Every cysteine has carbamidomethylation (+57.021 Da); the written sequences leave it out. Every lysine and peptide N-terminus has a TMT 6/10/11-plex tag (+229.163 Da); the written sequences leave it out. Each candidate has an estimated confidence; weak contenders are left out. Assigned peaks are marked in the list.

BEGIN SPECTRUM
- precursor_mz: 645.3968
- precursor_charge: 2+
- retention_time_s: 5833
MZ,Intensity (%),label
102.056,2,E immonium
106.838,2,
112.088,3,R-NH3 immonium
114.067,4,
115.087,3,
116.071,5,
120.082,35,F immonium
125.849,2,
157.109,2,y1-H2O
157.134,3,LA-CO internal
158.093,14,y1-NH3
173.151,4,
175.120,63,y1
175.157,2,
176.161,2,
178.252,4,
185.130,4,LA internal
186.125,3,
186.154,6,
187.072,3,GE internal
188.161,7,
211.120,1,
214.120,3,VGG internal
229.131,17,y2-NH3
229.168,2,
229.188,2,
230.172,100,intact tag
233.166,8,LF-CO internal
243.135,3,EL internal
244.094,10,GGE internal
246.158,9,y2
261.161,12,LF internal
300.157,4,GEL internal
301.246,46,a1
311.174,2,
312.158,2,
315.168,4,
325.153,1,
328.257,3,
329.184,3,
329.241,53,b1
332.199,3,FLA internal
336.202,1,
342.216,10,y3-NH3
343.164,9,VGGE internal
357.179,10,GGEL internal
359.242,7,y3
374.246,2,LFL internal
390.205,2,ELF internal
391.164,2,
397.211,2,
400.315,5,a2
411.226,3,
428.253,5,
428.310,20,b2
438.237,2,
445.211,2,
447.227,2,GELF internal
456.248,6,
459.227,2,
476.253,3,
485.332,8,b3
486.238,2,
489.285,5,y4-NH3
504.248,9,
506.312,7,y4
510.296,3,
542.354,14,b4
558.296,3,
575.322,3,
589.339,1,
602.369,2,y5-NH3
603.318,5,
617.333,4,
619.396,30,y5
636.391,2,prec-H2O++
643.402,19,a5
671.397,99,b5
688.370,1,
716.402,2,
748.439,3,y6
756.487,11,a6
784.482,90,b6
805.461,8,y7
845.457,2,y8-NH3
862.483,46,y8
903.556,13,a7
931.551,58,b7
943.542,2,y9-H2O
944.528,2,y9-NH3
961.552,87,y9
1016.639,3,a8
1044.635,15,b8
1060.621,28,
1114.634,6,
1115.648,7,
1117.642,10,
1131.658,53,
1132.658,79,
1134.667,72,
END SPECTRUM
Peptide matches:
1) VVGGELFLAR 99%
Modified residues: only the fixed ones | Molecular formula: C57[13C]4H101N14[15N]O15 | Theoretical neutral mass: 1288.7706 Da | Precursor error: +6.5 ppm | Bond coverage: 9 of 9 | Source protein: Cobyric acid synthase (cobQ, B8G242) | Residues: 392-401 | Neutral mass: 1288.779 Da

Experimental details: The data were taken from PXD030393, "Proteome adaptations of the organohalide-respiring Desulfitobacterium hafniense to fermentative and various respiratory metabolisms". Biological source: Desulfitobacterium hafniense DCB-2. Sample conditions: strain: DCB-2; material: cells; extract: OFF-Gel peptide fraction; fraction: 07. Digest: trypsin. The mass spectrometer used was Orbitrap Fusion Lumos, with HCD as the fragmentation method.